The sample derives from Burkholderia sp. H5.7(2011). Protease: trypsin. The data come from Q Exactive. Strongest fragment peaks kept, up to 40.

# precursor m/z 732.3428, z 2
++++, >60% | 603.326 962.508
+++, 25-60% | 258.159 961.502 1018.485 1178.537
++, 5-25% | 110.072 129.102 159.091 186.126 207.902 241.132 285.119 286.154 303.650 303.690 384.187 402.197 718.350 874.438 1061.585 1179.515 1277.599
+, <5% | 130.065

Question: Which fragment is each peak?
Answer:
159.091  imm(W)
258.159  a2
286.154  b2
603.326  y5
718.350  y6
874.438  y8
1018.485  y10
1178.537  y11
1277.599  y12

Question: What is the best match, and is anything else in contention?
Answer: WVC(+57.02)GSGVDPSLMR
Confidence: 0.99

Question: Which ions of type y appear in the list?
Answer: y5, y6, y8, y10, y11 and y12.

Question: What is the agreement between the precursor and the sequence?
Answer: The mass error is +0.9 ppm, as the calculated m/z is 732.3421.